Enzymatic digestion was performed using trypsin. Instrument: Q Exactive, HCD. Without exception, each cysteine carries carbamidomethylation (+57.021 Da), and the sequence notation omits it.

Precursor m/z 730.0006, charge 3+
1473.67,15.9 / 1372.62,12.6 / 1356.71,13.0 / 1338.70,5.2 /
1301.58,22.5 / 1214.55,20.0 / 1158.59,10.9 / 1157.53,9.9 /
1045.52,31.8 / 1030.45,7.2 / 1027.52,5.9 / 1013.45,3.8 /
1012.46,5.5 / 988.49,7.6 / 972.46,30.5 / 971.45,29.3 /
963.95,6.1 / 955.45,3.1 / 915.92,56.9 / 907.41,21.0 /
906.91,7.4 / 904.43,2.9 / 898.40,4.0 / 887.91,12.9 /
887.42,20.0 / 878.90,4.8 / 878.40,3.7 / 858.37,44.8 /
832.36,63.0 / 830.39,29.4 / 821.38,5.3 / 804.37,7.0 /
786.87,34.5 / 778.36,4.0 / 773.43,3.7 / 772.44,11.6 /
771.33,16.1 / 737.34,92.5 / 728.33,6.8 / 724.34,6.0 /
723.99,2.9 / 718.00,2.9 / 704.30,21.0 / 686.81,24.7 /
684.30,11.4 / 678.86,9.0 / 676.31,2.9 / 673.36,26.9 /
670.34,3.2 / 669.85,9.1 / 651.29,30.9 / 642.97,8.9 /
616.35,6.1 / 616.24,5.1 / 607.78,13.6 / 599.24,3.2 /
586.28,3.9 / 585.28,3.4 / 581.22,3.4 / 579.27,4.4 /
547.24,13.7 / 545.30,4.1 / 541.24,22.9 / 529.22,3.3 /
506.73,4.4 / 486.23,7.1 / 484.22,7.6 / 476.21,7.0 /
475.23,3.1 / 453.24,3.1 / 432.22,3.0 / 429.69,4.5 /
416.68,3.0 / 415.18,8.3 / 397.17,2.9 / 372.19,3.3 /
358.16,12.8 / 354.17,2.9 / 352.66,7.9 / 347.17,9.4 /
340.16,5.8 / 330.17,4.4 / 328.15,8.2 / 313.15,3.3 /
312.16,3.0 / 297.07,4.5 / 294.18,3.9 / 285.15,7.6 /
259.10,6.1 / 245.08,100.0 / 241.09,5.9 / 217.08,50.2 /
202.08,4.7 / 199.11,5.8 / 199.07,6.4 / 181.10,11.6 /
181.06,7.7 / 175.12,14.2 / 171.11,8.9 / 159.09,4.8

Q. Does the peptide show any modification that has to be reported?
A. No, nothing to report.

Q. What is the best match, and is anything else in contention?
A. DELGNSVTASGWLSSHAEGDR (confident, 99%)

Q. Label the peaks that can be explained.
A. {"y1": 175.12, "y3": 347.17, "y4": 476.21, "y5": 547.24, "y6": 684.30, "y7": 771.33, "y8": 858.37, "y8++": 429.69, "y9": 971.45, "y9++": 486.23, "y10": 1157.53, "y10++": 579.27, "y11": 1214.55, "y11++": 607.78, "y12": 1301.58, "y12++": 651.29, "y13": 1372.62, "y13++": 686.81, "y14": 1473.67, "y14++": 737.34, "y15++": 786.87, "y16++": 830.39, "y18++": 915.92, "y19++": 972.46, "b2": 245.08, "b3": 358.16, "b4": 415.18, "b5": 529.22, "b16++": 821.38, "y14-H2O++": 728.33, "y15-NH3++": 778.36, "y17-H2O++": 878.40, "y17-NH3++": 878.90, "y18-H2O++": 906.91, "y18-NH3++": 907.41, "y19-NH3++": 963.95, "b4-H2O": 397.17, "b11-H2O": 1013.45, "a2": 217.08, "a3": 330.17, "precursor-H2O+++": 723.99, "internal LG": 171.11, "internal NS": 202.08, "internal GNS-H2O": 241.09, "internal GNS": 259.10, "internal LGN": 285.15, "internal LGNS": 372.19, "W immonium": 159.09}

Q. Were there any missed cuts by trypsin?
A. No, none.

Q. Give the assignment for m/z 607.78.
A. The ion observed at m/z 607.78 is y11++. It represents the last 11 residues (GWLSSHAEGDR), charge 2+.